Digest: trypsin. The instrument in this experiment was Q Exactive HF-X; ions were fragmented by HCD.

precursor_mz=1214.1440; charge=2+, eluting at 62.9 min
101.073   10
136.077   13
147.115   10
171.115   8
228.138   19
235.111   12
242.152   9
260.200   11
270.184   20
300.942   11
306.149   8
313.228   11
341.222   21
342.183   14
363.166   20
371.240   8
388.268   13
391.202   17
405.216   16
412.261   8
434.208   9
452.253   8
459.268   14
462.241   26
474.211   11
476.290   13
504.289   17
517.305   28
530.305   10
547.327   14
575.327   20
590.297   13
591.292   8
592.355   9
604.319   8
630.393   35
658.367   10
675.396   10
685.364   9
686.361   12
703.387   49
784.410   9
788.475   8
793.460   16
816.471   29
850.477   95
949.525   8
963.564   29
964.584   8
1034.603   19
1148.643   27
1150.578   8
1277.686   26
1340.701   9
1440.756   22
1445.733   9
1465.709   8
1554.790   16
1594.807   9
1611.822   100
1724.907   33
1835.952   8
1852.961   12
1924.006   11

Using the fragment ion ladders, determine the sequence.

The neutral mass is 2426.273 Da for the 2+ precursor at m/z 1214.1440.

The y-ion series, read from the C-terminus, with a start of 19.018 (water plus a proton):
y1 147.115: +128.097 = K
y2 260.200: +113.085 = L/I
y4 517.305: +257.105 = a gap that could be A + W, or E + Q
y5 630.393: +113.088 = L/I
y6 793.460: +163.067 = Y
y7 850.477: +57.017 = G
y8 963.564: +113.087 = L/I
y9 1034.603: +71.039 = A
y10 1148.643: +114.040 = N
y11 1277.686: +129.043 = E
y12 1440.756: +163.070 = Y
y13 1554.790: +114.034 = N
y14 1611.822: +57.032 = G
y15 1724.907: +113.085 = L/I
y16 1852.961: +128.054 = Q
y17 1924.006: +71.045 = A
Delta (MH+ - last y): 503.27 = an unread stretch

b ladder from the N-terminus, baseline proton = 1.007:
b2 171.115: +170.108 = a gap that could be A + V, or G + L/I
b3 270.184: +99.069 = V
b4 341.222: +71.038 = A
b5 504.289: +163.067 = Y
b6 575.327: +71.038 = A
b7 703.387: +128.060 = Q
b8 816.471: +113.084 = L/I

That gives [170.108 Da]VAYAQLGNYENALGYL[257.105 Da]LK; these steps do not settle the rest. Mass does not tell L from I, so L stands for either.

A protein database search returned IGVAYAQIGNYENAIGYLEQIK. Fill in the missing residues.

170.108: IG, 170.106 by calculation
257.105: EQ, 257.101 by calculation
Calculated mass 2426.248 Da; observed 2426.273 Da.

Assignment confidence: secure
Marked peaks:
y14+: 1611.822
y7+: 850.477
b7+: 703.387
y5+: 630.393
y15+: 1724.907
b8+: 816.471
y8+: 963.564
y4+: 517.305
y10+: 1148.643
y11+: 1277.686
y12+: 1440.756
b4+: 341.222
b6+: 575.327
b3+: 270.184
GVA internal: 228.138
y9+: 1034.603
b5+: 504.289
GVAY internal: 391.202
y13+: 1554.790
VAYA internal: 405.216
y6+: 793.460
a6+: 547.327
a5+: 476.290
Y immonium: 136.077
y16+: 1852.961
AY internal: 235.111
b7-NH3+: 686.361
y17+: 1924.006
y2+: 260.200
a4+: 313.228
y1+: 147.115
Q immonium: 101.073
a7+: 675.396
y14-NH3+: 1594.807
QI internal: 242.152
AYAQ internal: 434.208
y16-NH3+: 1835.952
a8+: 788.475
b2+: 171.115
AYA internal: 306.149